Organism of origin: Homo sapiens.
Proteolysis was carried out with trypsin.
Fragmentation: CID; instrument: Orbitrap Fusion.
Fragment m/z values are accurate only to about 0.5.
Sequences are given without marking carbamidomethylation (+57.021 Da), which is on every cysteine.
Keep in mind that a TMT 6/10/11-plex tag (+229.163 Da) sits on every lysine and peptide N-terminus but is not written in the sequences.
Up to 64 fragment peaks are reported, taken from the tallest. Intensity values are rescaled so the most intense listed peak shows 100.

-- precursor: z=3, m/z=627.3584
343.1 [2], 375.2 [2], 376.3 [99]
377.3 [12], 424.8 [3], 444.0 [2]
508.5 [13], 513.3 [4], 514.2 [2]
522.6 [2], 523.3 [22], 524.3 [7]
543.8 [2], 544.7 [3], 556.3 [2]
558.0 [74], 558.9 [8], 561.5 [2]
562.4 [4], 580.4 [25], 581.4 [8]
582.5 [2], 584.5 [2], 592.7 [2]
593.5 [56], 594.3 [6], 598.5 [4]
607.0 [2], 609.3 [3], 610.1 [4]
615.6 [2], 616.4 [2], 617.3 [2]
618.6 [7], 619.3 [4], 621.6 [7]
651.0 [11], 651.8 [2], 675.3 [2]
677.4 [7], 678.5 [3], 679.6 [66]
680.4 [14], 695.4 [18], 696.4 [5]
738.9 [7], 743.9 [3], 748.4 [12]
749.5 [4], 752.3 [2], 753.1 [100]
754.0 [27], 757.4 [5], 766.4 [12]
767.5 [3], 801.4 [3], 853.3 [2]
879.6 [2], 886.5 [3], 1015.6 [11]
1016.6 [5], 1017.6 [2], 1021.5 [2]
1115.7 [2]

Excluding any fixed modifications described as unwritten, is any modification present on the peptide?
Nope.

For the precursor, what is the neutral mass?
(m/z − 1.00728) × 3 = 1879.053 Da.

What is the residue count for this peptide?
The peptide is 13 residues long.

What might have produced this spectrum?
IIGIMEEVADGFK
Confidence: 99%
Could also be: none found

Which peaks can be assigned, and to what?
ion	m/z
y1	376.3
y1 M+1	377.3
b7++	508.5
b3	513.3
b3 M+1	514.2
y2	523.3
y2 M+1	524.3
b8++	558.0
y3	580.4
y3 M+1	581.4
b9++	593.5
b10++	651.0
y4-H2O	677.4
b11++	679.6
y4	695.4
y4 M+1	696.4
b12-H2O++	743.9
y5-H2O	748.4
b12++	753.1
b5	757.4
y5	766.4
y5 M+1	767.5
b6	886.5
b7	1015.6
b7 M+1	1016.6

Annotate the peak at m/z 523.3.
Peak at m/z 523.3, assigned y2: the last 2 residues (FK), charge 1+.

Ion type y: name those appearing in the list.
y1, y2, y3, y4 and y5.

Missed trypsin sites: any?
No missed sites.

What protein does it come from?
DNA mismatch repair protein Msh6 (MSH6, P52701), residues 871 to 883.